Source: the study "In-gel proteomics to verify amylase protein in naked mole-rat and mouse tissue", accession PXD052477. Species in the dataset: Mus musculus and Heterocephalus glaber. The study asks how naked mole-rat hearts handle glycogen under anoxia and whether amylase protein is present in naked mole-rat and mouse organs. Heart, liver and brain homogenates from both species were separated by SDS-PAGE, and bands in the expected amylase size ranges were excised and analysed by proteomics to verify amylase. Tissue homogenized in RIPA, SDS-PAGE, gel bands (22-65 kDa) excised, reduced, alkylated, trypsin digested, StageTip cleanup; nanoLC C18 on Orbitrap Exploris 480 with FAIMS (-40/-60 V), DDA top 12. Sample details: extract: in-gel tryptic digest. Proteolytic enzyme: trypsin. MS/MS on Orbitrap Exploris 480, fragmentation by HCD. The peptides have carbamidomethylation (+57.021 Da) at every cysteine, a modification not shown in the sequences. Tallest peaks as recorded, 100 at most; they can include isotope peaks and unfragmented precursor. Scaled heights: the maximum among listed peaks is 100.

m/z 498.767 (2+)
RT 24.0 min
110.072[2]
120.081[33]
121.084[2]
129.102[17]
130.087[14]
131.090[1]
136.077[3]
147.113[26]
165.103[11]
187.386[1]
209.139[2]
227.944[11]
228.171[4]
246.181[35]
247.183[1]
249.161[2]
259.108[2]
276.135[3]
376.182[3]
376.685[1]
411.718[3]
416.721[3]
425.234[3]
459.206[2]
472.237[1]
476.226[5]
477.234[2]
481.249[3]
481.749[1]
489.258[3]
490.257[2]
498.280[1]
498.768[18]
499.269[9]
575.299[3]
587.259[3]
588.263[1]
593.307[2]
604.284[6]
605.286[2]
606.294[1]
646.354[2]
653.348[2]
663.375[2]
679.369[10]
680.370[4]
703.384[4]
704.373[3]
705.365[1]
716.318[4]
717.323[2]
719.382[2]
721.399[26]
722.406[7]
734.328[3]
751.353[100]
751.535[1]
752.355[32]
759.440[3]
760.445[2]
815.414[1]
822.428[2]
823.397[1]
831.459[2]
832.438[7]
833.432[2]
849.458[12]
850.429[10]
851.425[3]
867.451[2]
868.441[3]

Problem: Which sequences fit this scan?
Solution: FQGRFDVK
P(correct): 99%
Not ruled out: none

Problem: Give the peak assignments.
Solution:
  120.081 F immonium
  121.084 F immonium+i
  129.102 y1-H2O
  130.087 y1-NH3
  131.090 y1-NH3+i
  147.113 y1
  228.171 y2-H2O
  246.181 y2
  247.183 y2+i
  259.108 b2-NH3
  276.135 b2
  376.182 b6(2+)
  376.685 b6(2+)+i
  416.721 y7-NH3(2+)
  425.234 y7(2+)
  476.226 internal GRFD
  489.258 b4
  498.768 parent(2+)
  499.269 parent(2+)+i
  703.384 y6-H2O
  704.373 y6-NH3
  721.399 y6
  722.406 y6+i
  734.328 b6-NH3
  751.353 b6
  752.355 b6+i
  822.428 a7
  832.438 y7-NH3
  849.458 y7
  850.429 b7
  851.425 b7+i

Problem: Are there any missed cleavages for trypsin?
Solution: n = 1; after R4.